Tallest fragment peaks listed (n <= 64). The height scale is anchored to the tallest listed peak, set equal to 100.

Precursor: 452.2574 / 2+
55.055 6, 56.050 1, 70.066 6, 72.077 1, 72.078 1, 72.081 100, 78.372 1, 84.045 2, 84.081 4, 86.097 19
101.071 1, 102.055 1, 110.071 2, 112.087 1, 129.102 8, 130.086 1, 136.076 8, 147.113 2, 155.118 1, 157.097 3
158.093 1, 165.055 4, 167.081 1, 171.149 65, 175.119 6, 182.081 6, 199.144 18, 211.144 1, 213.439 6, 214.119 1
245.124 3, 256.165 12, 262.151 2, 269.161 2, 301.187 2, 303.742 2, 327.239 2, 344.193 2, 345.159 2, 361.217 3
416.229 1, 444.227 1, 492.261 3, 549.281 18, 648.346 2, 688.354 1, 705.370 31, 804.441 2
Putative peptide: VVGVGMVSR
Estimated confidence: 99%
Also possible: none
Mods: none
Mass error: -0.6 ppm
Bonds covered: 8 of 8
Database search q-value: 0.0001
Annotation:
175.12	y1
262.15	y2
361.22	y3
492.26	y4
549.28	y5
648.35	y6
705.37	y7
804.44	y8
199.14	b2
256.17	b3
158.09	y1-NH3
245.12	y2-NH3
344.19	y3-NH3
171.15	a2
129.10	int(VG-CO)
157.10	int(VG)
214.12	int(GVG)
345.16	int(GVGM)
72.08	V immonium
112.09	R-NH3 immonium

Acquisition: The material is from Fructobacillus tropaeoli. Enzyme: trypsin. The instrument was Q Exactive HF, and the fragmentation method was HCD.